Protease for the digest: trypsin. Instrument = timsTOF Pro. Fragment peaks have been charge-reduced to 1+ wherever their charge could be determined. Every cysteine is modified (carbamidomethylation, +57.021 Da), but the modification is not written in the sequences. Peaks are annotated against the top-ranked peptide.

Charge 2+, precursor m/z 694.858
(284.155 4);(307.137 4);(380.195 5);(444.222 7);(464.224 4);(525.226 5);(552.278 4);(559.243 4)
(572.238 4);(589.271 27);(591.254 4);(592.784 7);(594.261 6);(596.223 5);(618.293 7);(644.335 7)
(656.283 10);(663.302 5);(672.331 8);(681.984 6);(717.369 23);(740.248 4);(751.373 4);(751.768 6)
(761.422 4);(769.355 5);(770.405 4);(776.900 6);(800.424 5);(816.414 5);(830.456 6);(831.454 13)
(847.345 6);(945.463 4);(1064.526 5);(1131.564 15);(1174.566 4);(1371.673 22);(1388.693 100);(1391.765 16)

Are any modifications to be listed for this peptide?
Modifications to report: none.

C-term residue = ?
Arginine, symbol R.

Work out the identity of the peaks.
444.222 b3+; 559.243 b4+; 572.238 y5-NH3+; 589.271 y5+; 644.335 a5+; 672.331 b5+; 717.369 y6+; 800.424 b6+; 830.456 y7+; 945.463 y8+; 1131.564 y9+; 1388.693 parent+

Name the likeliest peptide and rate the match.
KEWDLKPMADR
Confidence in the match: 0.90

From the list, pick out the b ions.
b3, b4, b5 and b6.

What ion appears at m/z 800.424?
The ion b6+ accounts for m/z 800.424: the first 6 residues (KEWDLK), charge 1+.

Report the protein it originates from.
Delta-1-pyrroline-5-carboxylate dehydrogenase, mitochondrial (Aldh4a1, Q8CHT0), residues 113 to 123.

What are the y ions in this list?
y5, y6, y7, y8 and y9.